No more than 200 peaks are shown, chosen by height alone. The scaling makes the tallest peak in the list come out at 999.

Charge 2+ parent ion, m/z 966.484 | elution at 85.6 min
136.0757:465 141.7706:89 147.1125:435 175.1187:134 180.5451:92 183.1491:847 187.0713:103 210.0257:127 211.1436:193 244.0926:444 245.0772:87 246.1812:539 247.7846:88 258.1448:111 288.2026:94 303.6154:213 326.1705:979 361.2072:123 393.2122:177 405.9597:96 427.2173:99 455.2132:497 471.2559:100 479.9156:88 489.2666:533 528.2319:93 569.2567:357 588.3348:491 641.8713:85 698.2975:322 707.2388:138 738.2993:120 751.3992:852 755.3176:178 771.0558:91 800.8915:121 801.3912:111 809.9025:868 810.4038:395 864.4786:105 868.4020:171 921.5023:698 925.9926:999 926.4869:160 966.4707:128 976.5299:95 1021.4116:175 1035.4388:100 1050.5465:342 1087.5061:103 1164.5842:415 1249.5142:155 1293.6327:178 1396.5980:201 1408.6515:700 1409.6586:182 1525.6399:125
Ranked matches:
* Q[Deamidated]AIPLDENEGIYVQDVK | 90%
* QAIPLDENEGIYVQDVK via the M+1 peak | 10%
Deamidation and a 13C precursor both add about 1 Da.
Mods: deamidation on Q1; Formula: C85H134N20O31; Bonds covered: 13 of 16; Source protein: Major vault protein (MVP, Q14764); Residues: 378-394; Taxon: Homo sapiens; Stretches of unproven order: Q1-I3, P4-L5
Ions assigned, assuming the first: 136.0757: imm. Y, 147.1125: y(1), 183.1491: internal IP-CO, 187.0713: internal EG, 211.1436: internal IP, 244.0926: internal EN, 245.0772: internal DE, 246.1812: y(2), 326.1705: internal PLD, 361.2072: y(3), 393.2122: b(4)-H2O, 455.2132: internal PLDE, 471.2559: y(4)-H2O, 489.2666: y(4), 569.2567: internal PLDEN, 588.3348: y(5), 698.2975: internal PLDENE, 751.3992: y(6), 800.8915: y(14)-H2O^2, 801.3912: y(14)-H2O^2 isotope, 809.9025: y(14)^2, 810.4038: y(14)^2 isotope, 864.4786: y(7), 921.5023: y(8), 1050.5465: y(9), 1164.5842: y(10), 1293.6327: y(11), 1408.6515: y(12), 1409.6586: y(12) isotope

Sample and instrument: Sample: Homo sapiens. Sample conditions: strain: primary adipose-derived stem cells; medium: StemPro E8 serum- and albumin-free medium; time: 24 h preconditioning; method: nanoUPLC C18 reversed phase, Q Exactive Plus, positive mode, label-free. Proteins were digested with trypsin. The method of fragmentation was HCD.